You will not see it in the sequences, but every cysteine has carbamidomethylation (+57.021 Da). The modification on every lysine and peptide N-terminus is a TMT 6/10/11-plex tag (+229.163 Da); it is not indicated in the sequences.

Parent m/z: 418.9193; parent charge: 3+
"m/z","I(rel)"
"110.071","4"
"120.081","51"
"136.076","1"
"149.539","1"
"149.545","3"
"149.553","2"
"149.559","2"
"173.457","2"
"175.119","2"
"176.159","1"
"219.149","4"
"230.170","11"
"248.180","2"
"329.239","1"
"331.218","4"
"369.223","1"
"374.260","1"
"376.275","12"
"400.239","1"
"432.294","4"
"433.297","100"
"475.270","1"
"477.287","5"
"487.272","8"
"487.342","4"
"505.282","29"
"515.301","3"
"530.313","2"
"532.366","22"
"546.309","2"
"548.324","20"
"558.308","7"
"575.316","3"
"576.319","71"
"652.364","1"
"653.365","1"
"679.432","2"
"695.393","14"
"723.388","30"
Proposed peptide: TSSAFVGK (0.99)
Modifications: only the fixed ones; Precursor mass error: -2.0 ppm; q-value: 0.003; Protein match: 26S proteasome non-ATPase regulatory subunit 1 (PSMD1, Q99460); Protein positions: 303-310; Neutral mass: 1253.736 Da; Order taken from the database: none
Peak annotations: y_1 +K 376.275; y_2 +G 433.297; y_3 +V 532.366; y_4 +F 679.432; b_1 +T 331.218; b_3 +SS 505.282; b_4 +A 576.319; b_5 +F 723.388; b_2-18 400.239; b_3-18 487.272; b_4-18 558.308; a_3 477.287; a_4 548.324; a_5 695.393; immonium F 120.081; tag ion 230.170

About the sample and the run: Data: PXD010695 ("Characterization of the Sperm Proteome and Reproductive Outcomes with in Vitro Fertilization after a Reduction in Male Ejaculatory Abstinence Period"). In terms of species, the sample is from Homo sapiens. The study asks why semen from a short ejaculatory abstinence gives better sperm quality and IVF outcomes. Normal men gave a semen sample after 3–7 days of abstinence and a second one after 1–3 hours, and sperm proteomes and protein lysine modifications were compared between the two abstinence periods. Experimental condition: material: sperm from semen; clinical group: normal. The digestion used trypsin. Precursors were fragmented using HCD; instrument: Orbitrap Fusion.